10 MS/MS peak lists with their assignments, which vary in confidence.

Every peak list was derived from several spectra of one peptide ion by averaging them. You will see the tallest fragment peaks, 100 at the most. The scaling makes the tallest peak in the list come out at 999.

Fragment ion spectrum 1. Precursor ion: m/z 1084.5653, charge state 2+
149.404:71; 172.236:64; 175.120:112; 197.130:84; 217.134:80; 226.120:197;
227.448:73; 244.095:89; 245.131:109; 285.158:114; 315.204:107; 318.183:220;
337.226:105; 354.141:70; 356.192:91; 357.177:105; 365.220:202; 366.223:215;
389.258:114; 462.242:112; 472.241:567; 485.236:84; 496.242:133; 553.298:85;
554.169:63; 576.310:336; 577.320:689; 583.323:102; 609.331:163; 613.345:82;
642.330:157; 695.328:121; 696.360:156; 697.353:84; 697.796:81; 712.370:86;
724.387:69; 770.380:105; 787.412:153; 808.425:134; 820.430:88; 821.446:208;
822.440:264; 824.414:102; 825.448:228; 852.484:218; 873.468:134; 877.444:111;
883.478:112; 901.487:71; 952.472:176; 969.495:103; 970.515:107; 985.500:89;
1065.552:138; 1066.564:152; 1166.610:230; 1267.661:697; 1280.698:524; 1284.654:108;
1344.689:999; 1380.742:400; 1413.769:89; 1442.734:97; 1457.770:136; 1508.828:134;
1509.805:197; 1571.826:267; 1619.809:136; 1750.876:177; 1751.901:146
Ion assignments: y4 496.242, y5 609.331, y6 696.360, y7 824.414, y8 952.472, y9 1065.552, y10 1166.610, y11 1267.661, y12 1380.742, y13 1509.805, y15 1751.901, b3 318.183, b8 901.487, b12 1344.689, y14-H2O 1619.809, b6-NH3 642.330, b7-H2O 770.380, b8-H2O 883.478, b9-NH3 985.500, internal-QQ[Deamidated]IT 472.241, internal-NQQ[Deamidated]I 485.236, y6 isotope 697.353, y9 isotope 1066.564
Candidate: IGFVNQQ[Deamidated]ITTLQQSIDYAK [55%]; or IGFVNQ[Deamidated]QITTLQQSIDYAK [25%]; or IGFVN[Deamidated]QQITTLQQSIDYAK [20%]

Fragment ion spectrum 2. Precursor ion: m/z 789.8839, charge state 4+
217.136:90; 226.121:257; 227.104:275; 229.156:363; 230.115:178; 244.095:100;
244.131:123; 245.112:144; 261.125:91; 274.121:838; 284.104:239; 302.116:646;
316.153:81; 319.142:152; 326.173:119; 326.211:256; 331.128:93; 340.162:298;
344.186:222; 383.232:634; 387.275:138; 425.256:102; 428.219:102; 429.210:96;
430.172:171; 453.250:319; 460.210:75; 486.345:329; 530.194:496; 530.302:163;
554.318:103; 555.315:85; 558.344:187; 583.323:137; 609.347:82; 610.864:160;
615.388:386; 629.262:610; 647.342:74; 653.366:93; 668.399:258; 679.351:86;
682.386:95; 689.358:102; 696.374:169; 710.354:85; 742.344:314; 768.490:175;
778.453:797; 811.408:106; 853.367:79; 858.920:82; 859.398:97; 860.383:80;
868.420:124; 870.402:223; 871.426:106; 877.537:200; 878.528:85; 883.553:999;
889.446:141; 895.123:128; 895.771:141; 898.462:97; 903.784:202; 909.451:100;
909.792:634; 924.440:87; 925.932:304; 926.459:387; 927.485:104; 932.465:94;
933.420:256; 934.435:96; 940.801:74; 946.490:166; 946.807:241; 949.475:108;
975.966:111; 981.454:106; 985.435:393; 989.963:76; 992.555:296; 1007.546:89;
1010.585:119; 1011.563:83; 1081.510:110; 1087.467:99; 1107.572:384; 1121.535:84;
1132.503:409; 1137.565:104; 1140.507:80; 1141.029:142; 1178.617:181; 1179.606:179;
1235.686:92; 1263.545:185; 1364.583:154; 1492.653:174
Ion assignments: y3 387.275, y4 486.345, y5 615.388, y6 778.453, y7 877.537, y8 992.555, y9 1107.572, y10 1178.617, y20++ 1137.565, y24+++ 909.792, b2 302.116, b3 430.172, b16++ 933.420, b17++ 989.963, b20++ 1140.507, b2-H2O 284.104, b15-H2O++ 860.383, b16-H2O++ 924.440, b17-NH3++ 981.454, a2 274.121, internal-PEV 326.173, internal-QLAD 428.219, internal-PEVKLD 682.386, y7 isotope 878.528, y10 isotope 1179.606
Candidate: DWQPEVKLDLDTASTQLADDVYEVVLR + a potassium ion in place of a proton (+37.956 Da) (site open) [99%]

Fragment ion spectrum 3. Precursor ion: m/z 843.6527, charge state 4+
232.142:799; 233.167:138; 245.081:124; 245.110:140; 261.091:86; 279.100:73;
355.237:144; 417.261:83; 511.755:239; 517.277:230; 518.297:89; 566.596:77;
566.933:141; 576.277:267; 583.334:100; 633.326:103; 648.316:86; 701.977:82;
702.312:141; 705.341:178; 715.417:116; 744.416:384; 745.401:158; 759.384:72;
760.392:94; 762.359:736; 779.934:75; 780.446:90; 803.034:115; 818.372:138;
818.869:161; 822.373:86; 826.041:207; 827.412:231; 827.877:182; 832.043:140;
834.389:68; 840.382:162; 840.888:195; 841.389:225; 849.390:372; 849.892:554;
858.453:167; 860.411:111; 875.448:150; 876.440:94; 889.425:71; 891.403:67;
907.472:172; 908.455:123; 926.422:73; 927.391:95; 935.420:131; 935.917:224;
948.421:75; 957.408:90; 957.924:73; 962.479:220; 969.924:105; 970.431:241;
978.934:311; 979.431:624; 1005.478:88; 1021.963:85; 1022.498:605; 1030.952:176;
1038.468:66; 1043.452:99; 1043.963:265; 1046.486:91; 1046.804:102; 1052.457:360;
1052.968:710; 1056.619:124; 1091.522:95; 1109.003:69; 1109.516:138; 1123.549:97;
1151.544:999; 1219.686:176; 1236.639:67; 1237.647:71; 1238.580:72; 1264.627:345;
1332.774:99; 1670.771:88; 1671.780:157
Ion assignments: y2 232.142, y5 517.277, y6 648.316, y7 705.341, y8 762.359, y9 875.448, b3 417.261, b6 744.416, b7 907.472, b8 1022.498, b8++ 511.755, b9 1151.544, b9++ 576.277, b10 1264.627, b14 1670.771, b8-NH3 1005.478, a2 233.167, a9 1123.549, a10 1236.639, y9 isotope 876.440, a10 isotope 1237.647, b14 isotope 1671.780
Candidate: FLRTPEYDELFSGDPIWATES[Acetyl]IGGMGLDGR [90%]
Calculated mass: 3370.5816 Da; Backbone bonds with an ion: 13 of 29

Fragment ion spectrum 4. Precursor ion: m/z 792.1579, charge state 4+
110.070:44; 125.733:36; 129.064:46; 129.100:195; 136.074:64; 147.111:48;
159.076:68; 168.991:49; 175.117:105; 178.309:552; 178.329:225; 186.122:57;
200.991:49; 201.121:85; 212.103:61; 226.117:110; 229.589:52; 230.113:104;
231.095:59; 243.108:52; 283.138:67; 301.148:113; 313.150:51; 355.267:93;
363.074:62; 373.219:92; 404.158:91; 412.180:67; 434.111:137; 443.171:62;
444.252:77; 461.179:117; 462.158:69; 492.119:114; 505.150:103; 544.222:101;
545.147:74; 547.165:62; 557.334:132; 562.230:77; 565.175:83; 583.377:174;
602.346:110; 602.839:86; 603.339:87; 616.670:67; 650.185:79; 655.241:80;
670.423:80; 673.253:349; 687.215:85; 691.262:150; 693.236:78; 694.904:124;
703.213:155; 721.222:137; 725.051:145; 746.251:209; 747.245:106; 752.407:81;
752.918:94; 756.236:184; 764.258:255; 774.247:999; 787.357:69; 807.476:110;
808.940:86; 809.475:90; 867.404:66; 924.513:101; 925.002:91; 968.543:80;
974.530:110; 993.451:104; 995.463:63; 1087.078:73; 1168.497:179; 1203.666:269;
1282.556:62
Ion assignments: y1 175.117, y3 373.219, y4 444.252, y5 557.334, y7 807.476, y11 1203.666, y11++ 602.346, y13++ 694.904, y14++ 752.407, y15++ 808.940, y18++ 974.530, y20++ 1087.078, b3 355.267, b5 583.377, b6 670.423, b9 993.451, internal-DGK 301.148, immonium H 110.070, y11++ isotope 602.839, y11++ 2nd isotope 603.339, y14++ isotope 752.918
Candidate: KILEVSGC[Trioxidation]DPQTTELDGKPLADHLLAPTR [99%]
Calculated mass: 3164.6023 Da; Backbone bonds with an ion: 14 of 28

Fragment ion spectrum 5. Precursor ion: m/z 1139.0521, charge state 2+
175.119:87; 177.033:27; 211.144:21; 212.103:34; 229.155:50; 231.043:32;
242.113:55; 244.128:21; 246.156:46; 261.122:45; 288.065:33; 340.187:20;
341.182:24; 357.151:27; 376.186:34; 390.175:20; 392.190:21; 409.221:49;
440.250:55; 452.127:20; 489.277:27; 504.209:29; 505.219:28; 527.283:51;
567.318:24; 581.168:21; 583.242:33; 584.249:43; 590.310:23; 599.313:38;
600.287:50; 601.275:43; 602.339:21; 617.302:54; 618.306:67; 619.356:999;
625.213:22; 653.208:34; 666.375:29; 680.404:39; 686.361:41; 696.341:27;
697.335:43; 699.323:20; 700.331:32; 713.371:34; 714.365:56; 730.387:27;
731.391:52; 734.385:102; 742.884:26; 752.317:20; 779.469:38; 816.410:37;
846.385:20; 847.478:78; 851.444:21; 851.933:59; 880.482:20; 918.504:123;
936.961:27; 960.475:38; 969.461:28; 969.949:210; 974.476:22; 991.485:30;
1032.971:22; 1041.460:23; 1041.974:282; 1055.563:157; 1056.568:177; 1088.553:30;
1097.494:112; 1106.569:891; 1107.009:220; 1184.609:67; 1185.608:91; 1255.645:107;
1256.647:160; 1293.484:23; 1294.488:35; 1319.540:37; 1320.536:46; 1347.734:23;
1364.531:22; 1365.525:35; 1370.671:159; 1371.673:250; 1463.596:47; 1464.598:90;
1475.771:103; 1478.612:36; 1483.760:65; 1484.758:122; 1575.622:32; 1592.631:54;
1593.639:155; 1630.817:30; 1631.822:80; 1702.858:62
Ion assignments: y1 175.119, y2 246.156, y3 409.221, y5 619.356, y6 734.385, y8 918.504, y9 1055.563, y10 1184.609, y11 1255.645, y12 1370.671, y13 1483.760, y14 1630.817, y3-NH3 392.190, internal-FID 376.186, internal-KTC[Carbamidomethyl] 390.175, y9 isotope 1056.568, y10 isotope 1185.608, y11 isotope 1256.647, y12 isotope 1371.673
Candidate: EGKTC[Carbamidomethyl]AFIDAEHALDPIYAR [99%]
Calculated mass: 2276.0896 Da; Backbone bonds with an ion: 12 of 19

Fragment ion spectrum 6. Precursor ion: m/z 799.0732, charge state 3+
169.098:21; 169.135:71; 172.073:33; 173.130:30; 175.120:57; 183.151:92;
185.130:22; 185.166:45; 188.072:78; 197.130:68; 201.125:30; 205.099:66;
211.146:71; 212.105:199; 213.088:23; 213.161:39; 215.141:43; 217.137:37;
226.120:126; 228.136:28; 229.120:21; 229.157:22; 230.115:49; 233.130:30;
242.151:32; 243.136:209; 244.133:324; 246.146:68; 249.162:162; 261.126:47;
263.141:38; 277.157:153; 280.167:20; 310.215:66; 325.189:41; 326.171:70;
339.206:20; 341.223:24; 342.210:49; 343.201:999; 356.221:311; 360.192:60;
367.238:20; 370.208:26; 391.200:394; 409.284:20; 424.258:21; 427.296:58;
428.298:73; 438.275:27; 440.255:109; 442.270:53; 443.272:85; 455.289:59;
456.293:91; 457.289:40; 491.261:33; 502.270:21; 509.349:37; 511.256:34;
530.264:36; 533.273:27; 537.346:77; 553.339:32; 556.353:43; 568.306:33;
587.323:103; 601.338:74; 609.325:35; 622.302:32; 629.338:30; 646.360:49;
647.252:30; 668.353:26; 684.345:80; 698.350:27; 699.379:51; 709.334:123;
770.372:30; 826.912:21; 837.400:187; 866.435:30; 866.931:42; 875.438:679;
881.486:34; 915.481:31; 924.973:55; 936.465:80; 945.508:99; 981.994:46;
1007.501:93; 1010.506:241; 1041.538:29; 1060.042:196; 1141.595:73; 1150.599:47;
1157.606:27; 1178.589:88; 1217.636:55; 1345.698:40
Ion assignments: y1 175.120, y4 491.261, y5 622.302, y6 709.334, y7 837.400, y8 936.465, y9 1007.501, y11 1217.636, y11++ 609.325, y13 1345.698, y15++ 770.372, y16++ 826.912, y17++ 875.438, y18++ 924.973, y19++ 981.994, y20++ 1010.506, y21++ 1060.042, b2 277.157, b6 646.360, b12 1178.589, y17-H2O++ 866.435, y17-NH3++ 866.931, b5-NH3 530.264, b6-NH3 629.338, a2 249.162, a12 1150.599, internal-GAP 226.120, internal-VPI 310.215, internal-GAPI 339.206, internal-VPIG 367.238, internal-VGNV 370.208, internal-NVPI 424.258
Candidate: IYVGNVPIGDGAPIAVQSMTNTR with a sodium ion in place of a proton (+21.982 Da); the site is not settled [99%]

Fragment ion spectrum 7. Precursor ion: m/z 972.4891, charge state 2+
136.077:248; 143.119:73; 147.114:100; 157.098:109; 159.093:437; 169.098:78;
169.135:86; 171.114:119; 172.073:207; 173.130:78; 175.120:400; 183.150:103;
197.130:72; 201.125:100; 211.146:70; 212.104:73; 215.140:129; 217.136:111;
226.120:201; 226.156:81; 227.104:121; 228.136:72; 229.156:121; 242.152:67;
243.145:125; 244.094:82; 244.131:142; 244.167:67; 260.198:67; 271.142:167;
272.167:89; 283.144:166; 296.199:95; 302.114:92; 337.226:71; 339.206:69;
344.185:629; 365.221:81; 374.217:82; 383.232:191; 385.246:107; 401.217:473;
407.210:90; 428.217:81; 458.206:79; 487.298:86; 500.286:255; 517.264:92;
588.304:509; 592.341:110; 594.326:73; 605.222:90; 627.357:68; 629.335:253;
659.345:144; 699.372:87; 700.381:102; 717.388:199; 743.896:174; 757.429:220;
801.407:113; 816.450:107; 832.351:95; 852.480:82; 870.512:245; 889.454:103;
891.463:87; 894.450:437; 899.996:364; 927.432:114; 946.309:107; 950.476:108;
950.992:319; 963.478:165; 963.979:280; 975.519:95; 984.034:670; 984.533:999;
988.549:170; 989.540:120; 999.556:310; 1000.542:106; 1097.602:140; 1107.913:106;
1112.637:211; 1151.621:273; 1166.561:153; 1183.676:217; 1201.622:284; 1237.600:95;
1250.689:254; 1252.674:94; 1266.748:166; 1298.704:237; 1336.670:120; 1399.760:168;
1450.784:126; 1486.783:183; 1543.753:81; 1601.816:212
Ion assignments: y1 175.120, y3 401.217, y4 500.286, y5 629.335, y6 757.429, y7 870.512, y8 999.556, y9 1112.637, y10 1183.676, y10++ 592.341, y11 1298.704, y12 1399.760, y12++ 700.381, y13 1486.783, y13++ 743.896, y14 1601.816, y14++ 801.407, y15++ 894.450, b1 157.098, b3 458.206, b7 832.351, b8-H2O 927.432, p-NH3++ 963.979, immonium W 159.093, y8 isotope 1000.542
Candidate: [Carbamyl]-IWDSTDALELKEVPER [99%]
Calculated mass: 1942.9636 Da; Backbone bonds with an ion: 14 of 15

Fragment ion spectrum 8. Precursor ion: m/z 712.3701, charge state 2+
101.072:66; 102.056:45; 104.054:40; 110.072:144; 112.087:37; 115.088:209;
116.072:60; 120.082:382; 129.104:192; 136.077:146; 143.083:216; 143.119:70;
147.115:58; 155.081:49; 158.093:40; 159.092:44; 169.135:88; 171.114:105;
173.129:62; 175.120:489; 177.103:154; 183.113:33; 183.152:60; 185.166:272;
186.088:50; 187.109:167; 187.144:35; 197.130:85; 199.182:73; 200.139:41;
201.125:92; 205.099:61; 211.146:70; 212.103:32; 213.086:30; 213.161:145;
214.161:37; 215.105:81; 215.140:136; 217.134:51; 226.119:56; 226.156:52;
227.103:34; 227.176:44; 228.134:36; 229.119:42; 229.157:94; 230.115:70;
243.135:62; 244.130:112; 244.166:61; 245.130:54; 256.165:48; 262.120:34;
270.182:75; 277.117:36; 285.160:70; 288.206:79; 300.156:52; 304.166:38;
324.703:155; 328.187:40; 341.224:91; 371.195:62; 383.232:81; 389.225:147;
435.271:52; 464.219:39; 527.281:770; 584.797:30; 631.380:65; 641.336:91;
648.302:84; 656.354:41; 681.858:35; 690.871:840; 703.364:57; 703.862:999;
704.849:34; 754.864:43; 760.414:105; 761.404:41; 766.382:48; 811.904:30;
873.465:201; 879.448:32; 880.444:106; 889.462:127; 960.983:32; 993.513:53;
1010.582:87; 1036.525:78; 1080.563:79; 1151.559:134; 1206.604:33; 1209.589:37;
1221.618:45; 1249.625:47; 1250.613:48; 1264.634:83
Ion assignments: y1 175.120, y2 288.206, y3 435.271, y5++ 324.703, y6++ 389.225, y8++ 527.281, y9++ 584.797, y10++ 641.336, b1 143.083, b2 256.165, b3 371.195, b10 1249.625, y1-NH3 158.093, y5-NH3 631.380, y6-NH3 760.414, y7-NH3 889.462, y8-NH3 1036.525, y9-NH3 1151.559, y10-NH3 1264.634, a1 115.088, a10 1221.618, p-H2O++ 703.364, p-NH3++ 703.862, internal-LD-CO 201.125, internal-LD 229.119, internal-FE 277.117, immonium E 102.056, immonium R-NH3 112.087, immonium F 120.082, b10 isotope 1250.613
Candidate: [Carbamyl]-VLDFEEGRFLR [99%]
Calculated mass: 1422.7256 Da; Backbone bonds with an ion: 8 of 10

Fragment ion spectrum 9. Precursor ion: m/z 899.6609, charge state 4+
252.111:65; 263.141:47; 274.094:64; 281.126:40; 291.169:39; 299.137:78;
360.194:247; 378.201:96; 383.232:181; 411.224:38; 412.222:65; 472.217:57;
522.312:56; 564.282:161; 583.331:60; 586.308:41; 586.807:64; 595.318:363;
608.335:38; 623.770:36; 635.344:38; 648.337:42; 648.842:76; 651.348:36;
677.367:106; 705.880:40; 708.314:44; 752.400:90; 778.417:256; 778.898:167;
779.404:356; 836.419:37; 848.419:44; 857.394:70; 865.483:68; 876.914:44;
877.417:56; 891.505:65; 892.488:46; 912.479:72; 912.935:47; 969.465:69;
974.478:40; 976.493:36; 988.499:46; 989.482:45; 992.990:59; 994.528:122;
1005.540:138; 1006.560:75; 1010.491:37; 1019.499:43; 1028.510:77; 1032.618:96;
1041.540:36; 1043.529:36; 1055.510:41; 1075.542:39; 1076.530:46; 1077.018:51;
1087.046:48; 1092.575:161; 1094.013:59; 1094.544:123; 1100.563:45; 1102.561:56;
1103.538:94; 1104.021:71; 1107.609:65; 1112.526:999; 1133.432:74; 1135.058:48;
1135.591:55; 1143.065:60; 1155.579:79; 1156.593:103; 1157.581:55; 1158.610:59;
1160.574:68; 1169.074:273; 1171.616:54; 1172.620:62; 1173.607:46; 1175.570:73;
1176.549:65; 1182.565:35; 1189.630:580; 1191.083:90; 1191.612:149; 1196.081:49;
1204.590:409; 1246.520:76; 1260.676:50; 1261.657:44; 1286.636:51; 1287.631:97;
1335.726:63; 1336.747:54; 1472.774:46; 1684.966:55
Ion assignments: y4 522.312, y5 651.348, y6 752.400, y7 865.483, y8 994.528, y9 1107.609, y11 1335.726, y12 1472.774, y16++ 992.990, y17++ 1028.510, y18++ 1094.013, y19++ 1175.570, b2 252.111, b9 1133.432, b10 1246.520, b10++ 623.770, y17-H2O++ 1019.499, y21-H2O++ 1287.631, b6-H2O 708.314, y11 isotope 1336.747
Candidate: HNPEFTMM[Oxidation]ELYMAYADYHDLIELTESLFR [65%]; or HNPEFTM[Oxidation]MELYMAYADYHDLIELTESLFR [20%]

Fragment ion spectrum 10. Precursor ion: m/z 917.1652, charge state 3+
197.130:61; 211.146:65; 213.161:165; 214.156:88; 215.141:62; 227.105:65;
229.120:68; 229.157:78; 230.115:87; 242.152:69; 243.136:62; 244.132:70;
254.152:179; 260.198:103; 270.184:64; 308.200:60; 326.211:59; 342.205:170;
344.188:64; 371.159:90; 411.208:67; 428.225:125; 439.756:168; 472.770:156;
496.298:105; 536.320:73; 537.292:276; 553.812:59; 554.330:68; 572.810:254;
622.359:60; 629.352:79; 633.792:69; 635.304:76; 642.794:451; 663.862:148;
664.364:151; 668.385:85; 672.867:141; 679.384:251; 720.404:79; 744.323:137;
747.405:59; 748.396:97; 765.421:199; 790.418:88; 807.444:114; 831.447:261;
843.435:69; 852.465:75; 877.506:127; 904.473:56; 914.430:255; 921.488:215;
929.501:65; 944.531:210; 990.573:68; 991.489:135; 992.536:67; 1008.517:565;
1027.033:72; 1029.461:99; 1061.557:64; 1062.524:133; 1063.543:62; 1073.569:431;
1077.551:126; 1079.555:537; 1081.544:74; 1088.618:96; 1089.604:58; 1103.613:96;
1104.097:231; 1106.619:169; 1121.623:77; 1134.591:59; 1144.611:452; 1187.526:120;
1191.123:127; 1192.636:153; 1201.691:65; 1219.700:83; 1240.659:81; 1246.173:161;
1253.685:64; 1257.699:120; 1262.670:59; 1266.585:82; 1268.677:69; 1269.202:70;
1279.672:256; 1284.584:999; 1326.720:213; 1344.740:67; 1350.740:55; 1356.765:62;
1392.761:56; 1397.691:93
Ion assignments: y2 260.198, y5 622.359, y6 679.384, y7 807.444, y8 921.488, y9 1008.517, y10 1079.555, y11 1192.636, y12 1279.672, y13 1392.761, b2 213.161, y7-NH3 790.418, y9-NH3 991.489, y10-H2O 1061.557, y10-NH3 1062.524, internal-PPL 308.200, internal-PPLVF 554.330, y10-NH3 isotope 1063.543
Candidate: LVPPLVFN[Deamidated]YLEALSLASNQGSQFLK [99%]
Calculated mass: 2748.4738 Da; Backbone bonds with an ion: 11 of 24

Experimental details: This sample is of Escherichia coli origin. Fragmentation used: HCD.